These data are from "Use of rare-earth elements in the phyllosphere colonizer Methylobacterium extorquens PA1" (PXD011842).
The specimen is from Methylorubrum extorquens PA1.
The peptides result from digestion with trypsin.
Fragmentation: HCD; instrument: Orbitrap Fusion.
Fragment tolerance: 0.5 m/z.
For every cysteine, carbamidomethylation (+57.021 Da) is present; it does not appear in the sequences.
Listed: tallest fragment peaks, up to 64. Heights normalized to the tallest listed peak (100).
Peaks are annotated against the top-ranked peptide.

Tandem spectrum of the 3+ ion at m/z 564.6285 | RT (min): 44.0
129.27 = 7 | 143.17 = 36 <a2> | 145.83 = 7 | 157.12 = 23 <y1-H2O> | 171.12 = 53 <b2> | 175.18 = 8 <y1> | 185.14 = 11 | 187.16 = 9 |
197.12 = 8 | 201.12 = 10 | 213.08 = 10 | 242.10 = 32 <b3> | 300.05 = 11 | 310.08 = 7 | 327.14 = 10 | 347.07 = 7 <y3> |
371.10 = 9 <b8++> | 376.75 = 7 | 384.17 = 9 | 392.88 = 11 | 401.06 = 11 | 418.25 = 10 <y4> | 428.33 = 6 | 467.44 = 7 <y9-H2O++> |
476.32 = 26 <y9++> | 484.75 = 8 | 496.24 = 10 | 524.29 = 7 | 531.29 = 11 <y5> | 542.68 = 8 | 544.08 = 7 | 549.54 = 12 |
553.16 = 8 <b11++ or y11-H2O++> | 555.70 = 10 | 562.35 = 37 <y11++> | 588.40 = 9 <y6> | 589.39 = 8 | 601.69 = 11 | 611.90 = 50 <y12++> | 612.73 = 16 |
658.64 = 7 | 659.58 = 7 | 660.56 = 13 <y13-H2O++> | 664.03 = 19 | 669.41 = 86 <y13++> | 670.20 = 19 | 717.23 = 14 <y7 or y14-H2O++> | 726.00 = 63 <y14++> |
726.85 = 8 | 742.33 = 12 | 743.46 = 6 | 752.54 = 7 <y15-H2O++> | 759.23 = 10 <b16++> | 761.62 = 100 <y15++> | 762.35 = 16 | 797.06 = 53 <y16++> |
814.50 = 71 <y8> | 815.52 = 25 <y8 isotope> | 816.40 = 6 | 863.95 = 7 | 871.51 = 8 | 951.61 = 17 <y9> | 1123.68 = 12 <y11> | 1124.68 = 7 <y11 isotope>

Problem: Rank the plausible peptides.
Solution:
1. VAAIDVGDHPEGIAATR, 99%

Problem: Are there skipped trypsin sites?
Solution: The peptide contains none.

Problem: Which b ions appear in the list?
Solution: b2, b3, b8 and b16.